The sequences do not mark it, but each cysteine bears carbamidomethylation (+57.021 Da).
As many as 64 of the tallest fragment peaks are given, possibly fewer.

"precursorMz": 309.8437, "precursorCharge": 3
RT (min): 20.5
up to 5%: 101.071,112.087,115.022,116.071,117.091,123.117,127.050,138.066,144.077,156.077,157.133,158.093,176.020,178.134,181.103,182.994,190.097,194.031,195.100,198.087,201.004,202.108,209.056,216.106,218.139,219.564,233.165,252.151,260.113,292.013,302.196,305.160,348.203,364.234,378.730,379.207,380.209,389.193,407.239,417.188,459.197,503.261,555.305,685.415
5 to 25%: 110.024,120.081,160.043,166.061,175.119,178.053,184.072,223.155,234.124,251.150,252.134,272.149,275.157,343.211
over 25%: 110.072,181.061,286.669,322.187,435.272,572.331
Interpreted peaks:
110.07 → imm. H
112.09 → imm. R-NH3
120.08 → imm. F
144.08 → a2
158.09 → y1-NH3
175.12 → y1
218.14 → y3++
223.16 → IH-CO internal
251.15 → IH internal
286.67 → y4++
305.16 → y2-NH3
322.19 → y2
343.21 → y5++
364.23 → IHI internal
378.73 → y6++
379.21 → GAIH internal
407.24 → y7++
435.27 → y3
555.31 → y4-NH3
572.33 → y4
685.42 → y5
Top hit: NGAIHIFR - near certain, 99%
Modifications: none | Error: +0.7 ppm | Matched intensity: 63% | Backbone bonds with an ion: 7 of 7 | Organism: Homo sapiens | Measured neutral mass: 926.509 Da

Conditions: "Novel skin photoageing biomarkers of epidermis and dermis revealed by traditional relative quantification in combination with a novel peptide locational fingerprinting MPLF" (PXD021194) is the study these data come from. organism=Homo sapiens. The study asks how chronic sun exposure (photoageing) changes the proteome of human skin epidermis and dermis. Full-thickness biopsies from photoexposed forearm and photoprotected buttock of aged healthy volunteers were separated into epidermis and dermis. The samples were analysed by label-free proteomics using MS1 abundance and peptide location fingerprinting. Digestion: trypsin. Instrument: Q Exactive.